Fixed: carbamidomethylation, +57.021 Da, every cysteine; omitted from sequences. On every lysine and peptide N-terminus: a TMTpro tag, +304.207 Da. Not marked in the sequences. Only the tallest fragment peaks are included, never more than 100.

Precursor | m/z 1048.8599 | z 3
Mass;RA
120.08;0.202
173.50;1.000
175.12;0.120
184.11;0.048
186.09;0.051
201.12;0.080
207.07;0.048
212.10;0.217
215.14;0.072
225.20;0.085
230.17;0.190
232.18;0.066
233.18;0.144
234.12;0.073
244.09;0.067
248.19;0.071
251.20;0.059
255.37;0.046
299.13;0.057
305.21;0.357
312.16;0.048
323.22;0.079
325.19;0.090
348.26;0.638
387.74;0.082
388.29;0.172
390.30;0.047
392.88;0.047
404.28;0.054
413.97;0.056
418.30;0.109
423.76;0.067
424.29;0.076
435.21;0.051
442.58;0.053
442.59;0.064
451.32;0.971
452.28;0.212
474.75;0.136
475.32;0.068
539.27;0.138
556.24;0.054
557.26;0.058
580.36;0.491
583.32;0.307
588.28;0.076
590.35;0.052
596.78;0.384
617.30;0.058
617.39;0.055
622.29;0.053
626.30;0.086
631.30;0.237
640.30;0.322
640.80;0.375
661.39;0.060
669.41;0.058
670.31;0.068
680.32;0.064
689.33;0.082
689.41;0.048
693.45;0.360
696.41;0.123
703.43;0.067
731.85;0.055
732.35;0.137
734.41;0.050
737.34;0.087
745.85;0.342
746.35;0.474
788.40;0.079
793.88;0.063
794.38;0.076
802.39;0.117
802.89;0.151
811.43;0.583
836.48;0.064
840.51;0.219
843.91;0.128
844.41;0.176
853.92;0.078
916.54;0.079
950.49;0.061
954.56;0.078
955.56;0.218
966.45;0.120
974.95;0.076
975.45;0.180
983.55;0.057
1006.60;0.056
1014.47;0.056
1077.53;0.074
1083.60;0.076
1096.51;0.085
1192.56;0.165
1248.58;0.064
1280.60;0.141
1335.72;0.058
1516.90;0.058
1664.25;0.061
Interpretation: FMLDHEDSPNLTEDLENFLEK
Confidence: very high
Calculated monoisotopic mass: 3143.5618 Da
Mass error: -1.3 ppm
What each peak is: [(451.32, "y_1"), (811.43, "b_4"), (580.36, "y_2"), (746.35, "b_10(2+)+i"), (596.78, "b_7(2+)"), (640.80, "b_8(2+)+i"), (693.45, "y_3"), (305.21, "cleaved tag"), (745.85, "b_10(2+)"), (640.30, "b_8(2+)"), (583.32, "b_2"), (631.30, "b_8-H2O(2+)"), (840.51, "y_4"), (212.10, "internal PN"), (452.28, "b_1"), (120.08, "imm F"), (844.41, "b_12-H2O(2+)+i"), (1192.56, "b_7"), (802.89, "b_11(2+)+i"), (539.27, "b_6(2+)"), (474.75, "b_5(2+)"), (843.91, "b_12-H2O(2+)"), (696.41, "b_3"), (802.39, "b_11(2+)"), (325.19, "internal PNL"), (954.56, "y_5"), (1083.60, "y_6"), (424.29, "a_1"), (794.38, "b_11-NH3(2+)+i"), (974.95, "b_14(2+)"), (1077.53, "b_6"), (215.14, "internal LT"), (670.31, "internal PNLTED"), (244.09, "internal EN"), (793.88, "b_11-NH3(2+)"), (299.13, "internal SPN"), (184.11, "internal PN-CO")]

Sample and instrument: Origin (species): Rattus norvegicus. Experimental condition: material: whole brain. The protease here was trypsin. These are HCD spectra acquired on Orbitrap Fusion.